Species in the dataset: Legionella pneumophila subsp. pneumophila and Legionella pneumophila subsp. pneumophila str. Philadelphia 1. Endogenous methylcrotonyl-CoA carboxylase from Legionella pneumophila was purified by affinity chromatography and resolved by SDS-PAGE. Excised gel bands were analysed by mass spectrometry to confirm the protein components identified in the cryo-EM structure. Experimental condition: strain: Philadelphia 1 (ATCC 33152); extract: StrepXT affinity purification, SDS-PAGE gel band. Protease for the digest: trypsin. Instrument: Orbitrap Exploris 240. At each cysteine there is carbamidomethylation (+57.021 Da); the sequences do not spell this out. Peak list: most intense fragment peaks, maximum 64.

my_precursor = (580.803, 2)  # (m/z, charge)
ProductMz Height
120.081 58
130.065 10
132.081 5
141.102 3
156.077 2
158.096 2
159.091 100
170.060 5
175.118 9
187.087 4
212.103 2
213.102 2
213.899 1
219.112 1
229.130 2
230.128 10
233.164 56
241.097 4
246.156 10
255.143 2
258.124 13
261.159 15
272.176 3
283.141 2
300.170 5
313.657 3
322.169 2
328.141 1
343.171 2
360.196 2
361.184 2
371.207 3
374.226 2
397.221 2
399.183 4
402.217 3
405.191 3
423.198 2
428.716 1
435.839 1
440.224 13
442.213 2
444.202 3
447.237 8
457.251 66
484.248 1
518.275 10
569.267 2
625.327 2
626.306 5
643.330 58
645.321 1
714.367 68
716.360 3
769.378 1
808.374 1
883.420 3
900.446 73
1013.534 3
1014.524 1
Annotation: 175.12 is y1, 246.16 is y2, 360.20 is y3, 457.25 is y4, 229.13 is y4^2, 643.33 is y5, 322.17 is y5^2, 714.37 is y6, 900.45 is y7, 1013.53 is y8, 261.16 is b2, 447.24 is b3, 518.28 is b4, 343.17 is y3-NH3, 440.22 is y4-NH3, 626.31 is y5-NH3, 313.66 is y5-NH3^2, 883.42 is y7-NH3, 442.21 is y7-NH3^2, 233.16 is a2, 212.10 is internal-PN, 230.13 is internal-WA-CO, 258.12 is internal-WA, 272.18 is internal-LW-CO, 283.14 is internal-PNA, 300.17 is internal-LW, 371.21 is internal-LWA, 444.20 is internal-WAW, 120.08 is immonium F, 159.09 is immonium W
Putative peptide: FLWAWPNAR
Reliability: 0.50
Other candidates: FIWAWPNAR (confidence 0.50)
Measured neutral mass: 1159.591 Da